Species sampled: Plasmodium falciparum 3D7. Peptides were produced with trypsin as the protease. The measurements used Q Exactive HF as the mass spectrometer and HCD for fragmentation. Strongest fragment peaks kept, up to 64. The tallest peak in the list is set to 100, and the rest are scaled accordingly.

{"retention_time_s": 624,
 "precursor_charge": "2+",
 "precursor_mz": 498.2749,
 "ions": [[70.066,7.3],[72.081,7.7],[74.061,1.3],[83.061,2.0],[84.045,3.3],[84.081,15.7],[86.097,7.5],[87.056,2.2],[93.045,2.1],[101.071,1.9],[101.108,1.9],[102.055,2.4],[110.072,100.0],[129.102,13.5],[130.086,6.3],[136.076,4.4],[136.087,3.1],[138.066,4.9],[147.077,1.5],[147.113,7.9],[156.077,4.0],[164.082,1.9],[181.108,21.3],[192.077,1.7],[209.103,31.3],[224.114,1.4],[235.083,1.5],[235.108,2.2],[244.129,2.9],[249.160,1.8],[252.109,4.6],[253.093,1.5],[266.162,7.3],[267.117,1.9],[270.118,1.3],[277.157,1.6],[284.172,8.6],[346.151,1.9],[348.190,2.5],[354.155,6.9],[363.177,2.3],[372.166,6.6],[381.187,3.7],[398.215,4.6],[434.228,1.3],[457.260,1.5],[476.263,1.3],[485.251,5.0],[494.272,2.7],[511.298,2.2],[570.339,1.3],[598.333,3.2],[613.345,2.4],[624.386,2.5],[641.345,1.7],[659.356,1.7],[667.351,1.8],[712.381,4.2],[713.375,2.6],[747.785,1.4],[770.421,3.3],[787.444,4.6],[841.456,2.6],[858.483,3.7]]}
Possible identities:
1. HAYLLNHK (secure, 99%)
Modified residues: none
Molecular formula: C46H70N14O11
Error: +0.4 ppm
Observed mass: 994.535 Da
Order taken from the database: none
Labelled peaks: imm K-NH3 = 84.081, imm L/I = 86.097, imm N = 87.056, imm K = 101.108, imm H = 110.072, y1-H2O = 129.102, y1-NH3 = 130.086, imm Y = 136.076, y1 = 147.113, a2 = 181.108, b2 = 209.103, NH-CO internal = 224.114, AY internal = 235.108, YL-CO internal = 249.160, NH internal = 252.109, y2-H2O = 266.162, YL internal = 277.157, y2 = 284.172, AYL internal = 348.190, b3-H2O = 354.155, b3 = 372.166, y3-NH3 = 381.187, y3 = 398.215, b4 = 485.251, y4-NH3 = 494.272, y4 = 511.298, a5 = 570.339, b5 = 598.333, y5 = 624.386, b6 = 712.381, y6-NH3 = 770.421, y6 = 787.444, y7-NH3 = 841.456, y7 = 858.483